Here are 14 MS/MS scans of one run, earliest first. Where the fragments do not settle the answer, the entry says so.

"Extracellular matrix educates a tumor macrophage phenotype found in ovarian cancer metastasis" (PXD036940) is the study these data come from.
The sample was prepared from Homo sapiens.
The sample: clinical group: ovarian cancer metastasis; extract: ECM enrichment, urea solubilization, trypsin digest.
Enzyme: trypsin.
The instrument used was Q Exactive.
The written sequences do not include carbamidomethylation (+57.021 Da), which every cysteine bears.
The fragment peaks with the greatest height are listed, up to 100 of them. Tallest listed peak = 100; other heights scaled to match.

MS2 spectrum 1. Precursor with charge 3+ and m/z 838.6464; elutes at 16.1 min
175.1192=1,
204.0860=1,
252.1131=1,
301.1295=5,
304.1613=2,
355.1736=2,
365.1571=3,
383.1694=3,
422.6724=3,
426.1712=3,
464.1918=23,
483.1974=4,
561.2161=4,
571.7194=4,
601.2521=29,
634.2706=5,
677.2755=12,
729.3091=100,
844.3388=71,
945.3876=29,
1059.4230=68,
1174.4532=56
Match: [Carbamyl]-STGHGGHCTNCQDNTDGAHCER
Reliability: 0.85
Other contenders: -
Source protein: Laminin subunit gamma-1 (LAMC1, P11047)
Fragment ions: [(175.12, "y1"), (301.13, "y4++"), (304.16, "y2"), (365.16, "y6++"), (422.67, "y7++"), (426.17, "b4"), (464.19, "y3"), (483.20, "b5"), (601.25, "y4"), (677.28, "b7"), (729.31, "y6"), (844.34, "y7"), (945.39, "y8"), (1059.42, "y9"), (1174.45, "y10")]

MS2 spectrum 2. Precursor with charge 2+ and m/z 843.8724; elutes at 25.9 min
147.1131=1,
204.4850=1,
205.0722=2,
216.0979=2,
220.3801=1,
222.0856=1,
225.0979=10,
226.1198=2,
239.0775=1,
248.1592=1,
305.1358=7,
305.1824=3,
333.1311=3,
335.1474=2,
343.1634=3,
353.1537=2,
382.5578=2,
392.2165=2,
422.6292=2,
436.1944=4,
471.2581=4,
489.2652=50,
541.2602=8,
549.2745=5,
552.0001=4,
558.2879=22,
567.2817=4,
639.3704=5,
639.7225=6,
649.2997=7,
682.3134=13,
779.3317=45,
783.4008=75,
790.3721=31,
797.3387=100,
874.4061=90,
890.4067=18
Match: HSQTIDDP[Oxidation]QCPSGTK
Reliability: 0.75
Other contenders: -
Fragment ions: [(147.11, "y1"), (216.10, "internal SQ"), (225.10, "b2"), (248.16, "y2"), (305.18, "y3"), (335.15, "b3-H2O"), (343.16, "internal PSGT"), (353.15, "b3"), (392.22, "y4"), (436.19, "b4-H2O"), (471.26, "y5-H2O"), (489.27, "y5"), (549.27, "b5-H2O"), (567.28, "b5"), (649.30, "y6"), (682.31, "b6"), (779.33, "b7-H2O"), (797.34, "b7"), (890.41, "y8")]

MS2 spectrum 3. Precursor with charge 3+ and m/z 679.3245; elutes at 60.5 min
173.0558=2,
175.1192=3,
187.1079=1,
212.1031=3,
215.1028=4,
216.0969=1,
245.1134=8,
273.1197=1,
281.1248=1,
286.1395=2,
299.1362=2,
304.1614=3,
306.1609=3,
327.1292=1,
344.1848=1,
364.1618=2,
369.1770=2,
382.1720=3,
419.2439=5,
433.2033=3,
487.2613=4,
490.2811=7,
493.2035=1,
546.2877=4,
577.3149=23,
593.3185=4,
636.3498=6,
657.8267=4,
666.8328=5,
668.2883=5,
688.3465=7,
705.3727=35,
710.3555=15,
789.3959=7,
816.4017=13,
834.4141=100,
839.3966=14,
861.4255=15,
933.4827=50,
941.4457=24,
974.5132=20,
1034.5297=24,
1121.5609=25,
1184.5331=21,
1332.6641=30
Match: VN[Deamidated]ASTTEPNSTVEQSALMR
Reliability: 0.90
Other contenders: -
Source protein: Laminin subunit beta-1 (LAMB1, P07942)
Fragment ions: [(175.12, "y1"), (187.11, "a2"), (212.10, "internal PN"), (215.10, "b2"), (216.10, "internal QS"), (281.12, "internal PNS-H2O"), (286.14, "b3"), (299.14, "internal PNS"), (306.16, "y2"), (344.18, "y6-H2O++"), (419.24, "y3"), (490.28, "y4"), (577.31, "y5"), (657.83, "y12-H2O++"), (666.83, "y12++"), (688.35, "y6-NH3"), (705.37, "y6"), (816.40, "y7-H2O"), (834.41, "y7"), (933.48, "y8"), (1034.53, "y9"), (1121.56, "y10"), (1184.53, "b12-H2O"), (1332.66, "y12")]

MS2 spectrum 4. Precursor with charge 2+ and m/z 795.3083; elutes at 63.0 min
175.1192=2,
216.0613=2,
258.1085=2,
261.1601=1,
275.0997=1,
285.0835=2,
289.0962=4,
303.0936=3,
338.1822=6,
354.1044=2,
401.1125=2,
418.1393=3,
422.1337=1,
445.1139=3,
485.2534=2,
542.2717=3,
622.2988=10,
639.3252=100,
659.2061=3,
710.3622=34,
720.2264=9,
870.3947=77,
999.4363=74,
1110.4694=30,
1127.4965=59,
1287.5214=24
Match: [Carbamyl]-GDSCQECAPGFYR
Reliability: 0.85
Other contenders: -
Source protein: Laminin subunit alpha-5 (LAMA5, O15230)
Fragment ions: [(175.12, "y1"), (216.06, "b2"), (258.11, "internal QE"), (275.10, "a3"), (285.08, "b3-H2O"), (289.10, "internal CQ"), (303.09, "b3"), (338.18, "y2"), (418.14, "internal CQE"), (445.11, "b4-H2O"), (485.25, "y3"), (542.27, "y4"), (622.30, "y5-NH3"), (639.33, "y5"), (710.36, "y6"), (720.23, "b6"), (870.39, "y7"), (999.44, "y8"), (1110.47, "y9-NH3"), (1127.50, "y9"), (1287.52, "y10")]

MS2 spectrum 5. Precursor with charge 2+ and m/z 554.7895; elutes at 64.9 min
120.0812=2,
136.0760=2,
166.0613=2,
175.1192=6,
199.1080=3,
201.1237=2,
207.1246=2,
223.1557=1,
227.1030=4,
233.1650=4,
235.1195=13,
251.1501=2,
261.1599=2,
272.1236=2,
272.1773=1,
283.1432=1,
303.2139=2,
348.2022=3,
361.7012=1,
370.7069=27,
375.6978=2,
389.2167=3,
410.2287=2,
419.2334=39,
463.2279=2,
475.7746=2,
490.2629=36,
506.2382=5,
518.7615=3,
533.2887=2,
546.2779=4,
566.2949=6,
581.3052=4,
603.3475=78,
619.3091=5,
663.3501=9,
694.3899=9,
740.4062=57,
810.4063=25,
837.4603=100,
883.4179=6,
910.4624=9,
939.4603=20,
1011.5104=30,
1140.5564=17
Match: [Carbamyl]-DLPHITVDR
Reliability: 0.85
Other contenders: -
Source protein: Matrilysin (MMP7, P09237)
Fragment ions: [(175.12, "y1"), (201.12, "internal TV"), (207.12, "internal PH-CO"), (223.16, "internal HI-CO"), (235.12, "internal PH"), (251.15, "internal HI"), (272.12, "b2"), (348.20, "internal LPH"), (361.70, "y6-H2O++"), (370.71, "y6++"), (389.22, "y3"), (419.23, "y7++"), (475.77, "y8++"), (490.26, "y4"), (506.24, "b4"), (546.28, "prec-NH3++"), (603.35, "y5"), (663.35, "internal PHITVD"), (740.41, "y6"), (837.46, "y7")]

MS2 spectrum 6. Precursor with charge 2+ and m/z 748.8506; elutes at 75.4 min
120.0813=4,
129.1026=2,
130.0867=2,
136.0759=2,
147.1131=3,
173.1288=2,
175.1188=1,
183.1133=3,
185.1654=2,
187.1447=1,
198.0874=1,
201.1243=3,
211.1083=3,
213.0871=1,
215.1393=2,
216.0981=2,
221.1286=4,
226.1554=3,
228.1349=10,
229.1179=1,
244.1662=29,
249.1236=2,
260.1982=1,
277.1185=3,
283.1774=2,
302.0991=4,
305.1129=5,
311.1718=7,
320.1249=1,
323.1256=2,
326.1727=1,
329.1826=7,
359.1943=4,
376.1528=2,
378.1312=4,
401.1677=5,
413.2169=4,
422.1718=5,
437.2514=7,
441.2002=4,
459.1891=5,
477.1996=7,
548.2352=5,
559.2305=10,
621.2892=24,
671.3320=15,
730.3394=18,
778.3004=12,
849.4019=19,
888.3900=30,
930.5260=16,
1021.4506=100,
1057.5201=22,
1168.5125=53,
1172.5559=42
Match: LNTFGDEVFN[Deamidated]DPK
Reliability: 0.95
Other contenders: -
Source protein: Laminin subunit gamma-1 (LAMC1, P11047)
Fragment ions: [(120.08, "immonium F"), (129.10, "y1-H2O"), (130.09, "y1-NH3"), (147.11, "y1"), (198.09, "internal NT-H2O"), (201.12, "internal EV-CO"), (211.11, "b2-NH3"), (213.09, "internal DP"), (216.10, "internal NT"), (221.13, "internal TF-CO"), (226.16, "y2-H2O"), (228.13, "b2"), (229.12, "internal EV"), (244.17, "y2"), (249.12, "internal TF"), (302.10, "internal GDE"), (311.17, "b3-H2O"), (320.12, "internal FGD"), (329.18, "b3"), (359.19, "y3"), (378.13, "internal FN[Deamidated]D"), (401.17, "internal GDEV"), (477.20, "internal VFN[Deamidated]D"), (621.29, "y5"), (849.40, "y7"), (1021.45, "y9"), (1168.51, "y10")]

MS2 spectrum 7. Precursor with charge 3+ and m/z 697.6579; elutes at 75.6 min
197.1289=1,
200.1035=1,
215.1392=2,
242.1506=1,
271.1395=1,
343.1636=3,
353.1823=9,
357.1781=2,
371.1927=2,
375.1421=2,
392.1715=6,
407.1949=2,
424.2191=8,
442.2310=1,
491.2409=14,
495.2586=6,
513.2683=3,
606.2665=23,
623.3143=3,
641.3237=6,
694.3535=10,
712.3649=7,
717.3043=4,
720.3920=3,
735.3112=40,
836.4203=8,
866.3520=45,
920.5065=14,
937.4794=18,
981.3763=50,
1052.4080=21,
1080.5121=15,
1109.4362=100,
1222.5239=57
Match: ELQAAQ[Deamidated]ARLGADMEDVCGR
Reliability: 0.45
Other contenders: ELQAAQARLGADMEDVCGR as its M+1 isotope (confidence 0.45)
Source protein: Apolipoprotein E (APOE, P02649)
Fragment ions, taking the likeliest candidate: [(200.10, "internal QA"), (215.14, "a2"), (242.15, "internal LQ"), (271.14, "internal QAA"), (343.16, "internal AAQ[Deamidated]A"), (353.18, "b3-H2O"), (357.18, "internal LGAD"), (371.19, "b3"), (375.14, "y3-NH3"), (392.17, "y3"), (424.22, "b4-H2O"), (442.23, "b4"), (491.24, "y4"), (495.26, "b5-H2O"), (513.27, "b5"), (606.27, "y5"), (717.30, "y6-H2O"), (735.31, "y6"), (866.35, "y7"), (981.38, "y8"), (1052.41, "y9"), (1109.44, "y10"), (1222.52, "y11")]

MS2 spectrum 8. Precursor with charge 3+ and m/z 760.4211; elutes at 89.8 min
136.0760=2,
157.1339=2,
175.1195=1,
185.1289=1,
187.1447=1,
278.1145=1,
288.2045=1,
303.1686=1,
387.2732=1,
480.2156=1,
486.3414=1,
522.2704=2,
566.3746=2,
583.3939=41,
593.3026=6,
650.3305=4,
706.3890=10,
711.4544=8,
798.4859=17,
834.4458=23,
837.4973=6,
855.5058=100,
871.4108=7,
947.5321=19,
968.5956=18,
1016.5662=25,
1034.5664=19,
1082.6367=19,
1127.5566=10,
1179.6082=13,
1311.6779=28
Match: AIVDGHLQLSYNLGSQPVVLR
Reliability: 0.99
Other contenders: -
Source protein: Agrin (AGRN, O00468)
Fragment ions: [(136.08, "immonium Y"), (157.13, "a2"), (175.12, "y1"), (185.13, "b2"), (278.11, "internal YN"), (288.20, "y2"), (387.27, "y3"), (486.34, "y4"), (583.39, "y5"), (593.30, "b6"), (706.39, "b7"), (711.45, "y6"), (798.49, "y7"), (834.45, "b8"), (837.50, "y8-H2O"), (855.51, "y8"), (947.53, "b9"), (968.60, "y9"), (1034.57, "b10"), (1082.64, "y10"), (1311.68, "b12")]

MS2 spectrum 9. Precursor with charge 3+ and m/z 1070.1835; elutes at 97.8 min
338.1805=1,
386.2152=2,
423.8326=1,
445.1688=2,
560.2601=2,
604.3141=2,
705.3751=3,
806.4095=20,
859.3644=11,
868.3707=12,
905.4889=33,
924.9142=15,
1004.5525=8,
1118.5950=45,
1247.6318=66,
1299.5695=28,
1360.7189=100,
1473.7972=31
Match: NSQDPYHETLNPDSHLIENVVTTFAPNR
Reliability: 0.90
Other contenders: -
Source protein: Laminin subunit beta-1 (LAMB1, P07942)
Fragment ions: [(338.18, "internal SHL"), (386.22, "y3"), (445.17, "b4"), (604.31, "y5"), (705.38, "y6"), (806.41, "y7"), (859.36, "b15-H2O++"), (868.37, "b15++"), (905.49, "y8"), (924.91, "b16++"), (1004.55, "y9"), (1118.60, "y10"), (1247.63, "y11"), (1299.57, "b11"), (1360.72, "y12"), (1473.80, "y13")]

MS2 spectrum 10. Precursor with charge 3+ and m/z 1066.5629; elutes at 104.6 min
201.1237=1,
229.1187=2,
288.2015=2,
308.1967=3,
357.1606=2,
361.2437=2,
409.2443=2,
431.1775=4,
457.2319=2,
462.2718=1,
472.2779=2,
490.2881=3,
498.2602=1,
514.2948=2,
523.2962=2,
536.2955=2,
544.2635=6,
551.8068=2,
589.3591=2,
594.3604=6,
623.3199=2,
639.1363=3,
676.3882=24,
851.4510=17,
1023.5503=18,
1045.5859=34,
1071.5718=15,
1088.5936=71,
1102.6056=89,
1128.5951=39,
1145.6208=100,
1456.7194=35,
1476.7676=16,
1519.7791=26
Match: LDIDSPPITARN[Deamidated]TGIICTIGPASRSVETLK as its M+1 isotope
Reliability: 0.80
Other contenders: LDIDSPPITARNTGIICTIGPASRSVETLK as its M+2 isotope (confidence 0.10)
Source protein: Pyruvate kinase PKM (PKM, P14618)
Fragment ions, taking the likeliest candidate: [(201.12, "a2"), (229.12, "b2"), (361.24, "y3"), (457.23, "b4"), (472.28, "y4-H2O"), (490.29, "y4"), (544.26, "b5"), (589.36, "y5"), (676.39, "y6"), (851.45, "b8"), (1023.55, "b10")]

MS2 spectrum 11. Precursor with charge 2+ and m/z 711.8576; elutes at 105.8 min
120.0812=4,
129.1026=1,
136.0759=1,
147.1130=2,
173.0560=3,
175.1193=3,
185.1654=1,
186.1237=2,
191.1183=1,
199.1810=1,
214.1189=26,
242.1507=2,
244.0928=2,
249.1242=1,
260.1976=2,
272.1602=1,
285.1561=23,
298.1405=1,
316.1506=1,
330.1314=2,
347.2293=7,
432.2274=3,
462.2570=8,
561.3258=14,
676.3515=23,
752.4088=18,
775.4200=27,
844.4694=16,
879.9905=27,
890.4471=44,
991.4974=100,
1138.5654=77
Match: [Carbamyl]-GLAFTDVDVDSIK
Reliability: 0.85
Other contenders: -
Source protein: Fibronectin (FN1, P02751)
Fragment ions: [(120.08, "immonium F"), (129.10, "y1-H2O"), (147.11, "y1"), (186.12, "a2"), (214.12, "b2"), (249.12, "internal FT"), (260.20, "y2"), (285.16, "b3"), (298.14, "internal TDV-H2O"), (316.15, "internal TDV"), (330.13, "internal DVD"), (347.23, "y3"), (432.23, "b4"), (462.26, "y4"), (561.33, "y5"), (676.35, "y6"), (775.42, "y7"), (890.45, "y8"), (991.50, "y9"), (1138.57, "y10")]

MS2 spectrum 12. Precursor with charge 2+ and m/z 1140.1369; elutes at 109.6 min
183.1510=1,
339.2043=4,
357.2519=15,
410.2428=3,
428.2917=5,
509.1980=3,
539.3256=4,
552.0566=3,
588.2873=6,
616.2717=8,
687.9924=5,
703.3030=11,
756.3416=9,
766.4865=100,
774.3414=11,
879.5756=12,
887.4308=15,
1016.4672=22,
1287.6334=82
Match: IYSN[Deamidated]HSALESLALIPLQAPLK
Reliability: 0.90
Other contenders: -
Source protein: Phospholipid transfer protein (PLTP, P55058)
Fragment ions: [(339.20, "internal PLQ"), (357.25, "y3"), (410.24, "internal PLQA"), (428.29, "y4"), (539.33, "y5-NH3"), (616.27, "b5"), (703.30, "b6"), (756.34, "b7-H2O"), (766.49, "y7"), (774.34, "b7"), (879.58, "y8"), (887.43, "b8"), (1016.47, "b9"), (1287.63, "b12")]

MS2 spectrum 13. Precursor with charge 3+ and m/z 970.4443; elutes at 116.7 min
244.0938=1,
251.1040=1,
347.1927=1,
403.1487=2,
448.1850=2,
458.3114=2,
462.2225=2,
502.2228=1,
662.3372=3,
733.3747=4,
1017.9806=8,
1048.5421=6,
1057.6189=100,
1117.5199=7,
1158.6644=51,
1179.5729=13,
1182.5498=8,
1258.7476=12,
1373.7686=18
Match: GFQDVEAQAATCN[Deamidated]HTVMALMASLDAEK
Reliability: 0.80
Other contenders: GFQDVEAQ[Deamidated]AATCNHTVMALMASLDAEK (confidence 0.05)
Source protein: Bone marrow stromal antigen 2 (BST2, Q10589)
Fragment ions, taking the likeliest candidate: [(347.19, "y3"), (448.19, "b4"), (462.22, "y4"), (662.34, "y6"), (733.37, "y7"), (1017.98, "y19++"), (1048.54, "y10"), (1117.52, "y21++"), (1179.57, "y11")]

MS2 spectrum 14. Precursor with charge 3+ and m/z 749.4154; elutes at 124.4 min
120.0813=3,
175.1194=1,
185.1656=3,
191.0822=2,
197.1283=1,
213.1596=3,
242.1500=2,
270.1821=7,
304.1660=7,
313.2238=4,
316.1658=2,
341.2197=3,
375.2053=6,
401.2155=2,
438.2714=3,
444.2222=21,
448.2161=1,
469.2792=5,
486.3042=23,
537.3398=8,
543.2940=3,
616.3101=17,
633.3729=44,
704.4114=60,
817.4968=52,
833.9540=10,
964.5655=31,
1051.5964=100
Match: VLGAPVPAFEGRSFLAFPTLR as its M+1 isotope
Reliability: 0.90
Other contenders: -
Source protein: Agrin (AGRN, O00468)
Fragment ions: [(120.08, "immonium F"), (175.12, "y1"), (185.17, "a2"), (197.13, "internal PV"), (213.16, "b2"), (242.15, "internal LGA"), (270.18, "b3"), (313.22, "a4"), (316.17, "internal PAF"), (341.22, "b4"), (438.27, "b5"), (469.28, "y4-NH3"), (486.30, "y4"), (537.34, "b6"), (633.37, "y5"), (704.41, "y6"), (817.50, "y7"), (964.57, "y8"), (1051.60, "y9")]